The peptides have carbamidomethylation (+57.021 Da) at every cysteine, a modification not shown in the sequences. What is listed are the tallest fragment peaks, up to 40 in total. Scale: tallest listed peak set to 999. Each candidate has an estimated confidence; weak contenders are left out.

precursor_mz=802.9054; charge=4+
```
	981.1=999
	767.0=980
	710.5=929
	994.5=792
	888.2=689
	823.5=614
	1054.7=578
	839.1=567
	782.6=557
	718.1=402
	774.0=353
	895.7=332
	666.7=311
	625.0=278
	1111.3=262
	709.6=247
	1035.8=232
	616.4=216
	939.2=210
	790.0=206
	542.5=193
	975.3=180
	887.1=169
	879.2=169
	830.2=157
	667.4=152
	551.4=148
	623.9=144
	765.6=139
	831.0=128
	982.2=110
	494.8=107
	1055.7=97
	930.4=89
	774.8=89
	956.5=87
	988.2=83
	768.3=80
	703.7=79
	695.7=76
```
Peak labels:
494.8  b10(2+)
551.4  b11(2+)
625.0  b12(2+)
703.7  y18(3+)
710.5  y13(2+)
718.1  b13(2+)
767.0  y14(2+)
782.6  b14(2+)
823.5  y15(2+)
839.1  b15(2+)
879.2  y16-H2O(2+)
888.2  y16(2+)
895.7  b16(2+)
939.2  b17(2+)
956.5  y25(3+)
975.3  y26(3+)
981.1  y17(2+)
994.5  y27(3+)
1054.7  y18(2+)
1111.3  y19(2+)
Assignment: NNGGGHLNHSLFWELLSPNSEEK[Label:13C(6)15N(2)]GTVVEK[Label:13C(6)15N(2)]
Match confidence: highly likely, 90%
PTMs: a heavy SILAC label on K23 and a heavy SILAC label on K29
Formula: C128[13C]12H214N36[15N]4O46
Mass error: +0.2 ppm
Matched intensity: 73%
Bond coverage: 11 of 28
Protein's organism: Staphylococcus aureus
Neutral mass: 3207.592 Da

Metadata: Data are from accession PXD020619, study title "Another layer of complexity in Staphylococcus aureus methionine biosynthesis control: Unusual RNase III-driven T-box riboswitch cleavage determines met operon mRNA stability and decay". Species sampled: Staphylococcus aureus subsp. aureus str. Newman. Conditions of this sample: strain: Newman; material: cells; medium: chemically defined medium without methionine; treatment: methionine addition after methionine deprivation; dose: 10 mM methionine. The proteins were cleaved with trypsin. Low-resolution MS/MS; allow 0.5 m/z on fragment masses.